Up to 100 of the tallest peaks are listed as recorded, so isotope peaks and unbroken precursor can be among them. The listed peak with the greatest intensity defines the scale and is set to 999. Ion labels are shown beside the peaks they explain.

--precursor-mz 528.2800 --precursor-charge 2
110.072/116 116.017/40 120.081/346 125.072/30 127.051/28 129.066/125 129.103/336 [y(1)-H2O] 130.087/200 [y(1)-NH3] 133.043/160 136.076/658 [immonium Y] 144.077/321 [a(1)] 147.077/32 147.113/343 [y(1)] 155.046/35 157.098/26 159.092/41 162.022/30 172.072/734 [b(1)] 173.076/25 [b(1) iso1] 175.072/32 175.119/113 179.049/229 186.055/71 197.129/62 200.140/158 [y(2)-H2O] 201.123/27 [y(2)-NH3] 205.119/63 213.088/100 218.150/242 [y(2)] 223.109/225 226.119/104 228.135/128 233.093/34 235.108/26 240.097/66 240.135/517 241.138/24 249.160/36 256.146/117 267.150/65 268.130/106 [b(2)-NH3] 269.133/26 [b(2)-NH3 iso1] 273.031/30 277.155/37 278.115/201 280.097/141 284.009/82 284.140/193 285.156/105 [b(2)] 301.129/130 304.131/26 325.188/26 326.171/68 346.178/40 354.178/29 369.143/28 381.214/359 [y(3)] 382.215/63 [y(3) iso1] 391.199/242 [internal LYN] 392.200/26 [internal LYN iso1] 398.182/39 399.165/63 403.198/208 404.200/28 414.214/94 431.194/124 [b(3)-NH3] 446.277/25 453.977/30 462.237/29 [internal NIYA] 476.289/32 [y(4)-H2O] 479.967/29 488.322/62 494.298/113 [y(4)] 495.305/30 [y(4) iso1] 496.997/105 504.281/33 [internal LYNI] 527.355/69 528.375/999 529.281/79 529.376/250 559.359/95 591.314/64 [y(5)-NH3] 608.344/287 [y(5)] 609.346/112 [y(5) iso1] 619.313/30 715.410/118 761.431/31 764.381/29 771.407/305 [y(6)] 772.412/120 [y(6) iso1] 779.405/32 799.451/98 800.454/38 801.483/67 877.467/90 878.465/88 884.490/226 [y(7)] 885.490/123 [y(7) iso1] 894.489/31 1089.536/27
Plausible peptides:
#1 (+43.01)-QLYNIYAK - 0.99
Mods: carbamylation on the N-terminus | Molecular formula: C49H74N12O14 | Calculated mass: 1054.5447 Da | Mass error: +0.7 ppm | Cleavages seen: 7 of 7 | Neutral mass: 1054.545 Da

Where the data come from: This one is from Homo sapiens. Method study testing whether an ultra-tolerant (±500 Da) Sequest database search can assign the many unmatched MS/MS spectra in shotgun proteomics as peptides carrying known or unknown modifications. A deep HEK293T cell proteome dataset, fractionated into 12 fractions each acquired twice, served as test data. The sample: strain: HEK293T; material: cells; method: Q Exactive, data-dependent MS/MS. Cleavage enzyme: trypsin. Fragmentation type: HCD.